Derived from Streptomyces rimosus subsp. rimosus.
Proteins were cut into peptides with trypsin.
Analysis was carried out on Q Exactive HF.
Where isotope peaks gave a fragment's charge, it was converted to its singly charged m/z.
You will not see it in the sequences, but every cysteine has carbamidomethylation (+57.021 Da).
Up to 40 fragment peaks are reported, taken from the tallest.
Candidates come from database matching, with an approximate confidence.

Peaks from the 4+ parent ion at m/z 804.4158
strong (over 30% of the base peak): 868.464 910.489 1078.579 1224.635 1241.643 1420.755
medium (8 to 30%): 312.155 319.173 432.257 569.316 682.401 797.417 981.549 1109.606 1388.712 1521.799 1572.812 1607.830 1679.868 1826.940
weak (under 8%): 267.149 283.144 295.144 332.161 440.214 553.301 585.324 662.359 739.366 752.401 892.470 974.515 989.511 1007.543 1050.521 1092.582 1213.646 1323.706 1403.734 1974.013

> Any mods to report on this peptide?
No, none.

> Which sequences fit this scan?
KLVEDPDLPAYFFASTPVDQLADLHLGSR
Probability correct: 99%

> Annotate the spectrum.
267.15 internal FF-CO | 295.14 internal FF | 312.16 internal PVD | 319.17 y3 | 332.16 internal PAY | 432.26 y4 | 440.21 internal PVDQ | 553.30 internal PVDQL | 569.32 y5 | 585.32 b5 | 662.36 y12++ | 682.40 y6 | 752.40 y14-H2O++ | 868.46 y8 | 892.47 b8-H2O | 910.49 b8 | 981.55 y9 | 1007.54 b9 | 1078.58 b10 | 1092.58 y10-NH3 | 1109.61 y10 | 1213.65 a11 | 1224.64 y11 | 1241.64 b11 | 1323.71 y12 | 1388.71 b12 | 1403.73 y13-NH3 | 1420.76 y13 | 1521.80 y14 | 1607.83 precursor++ | 1679.87 y16 | 1826.94 y17 | 1974.01 y18

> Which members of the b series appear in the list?
b5, b8, b9, b10, b11 and b12.

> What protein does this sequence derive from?
Phosphoenolpyruvate carboxylase (ppc, A0ABY3Z4W4), residues 711 to 739.

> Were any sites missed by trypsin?
1 missed: after K1.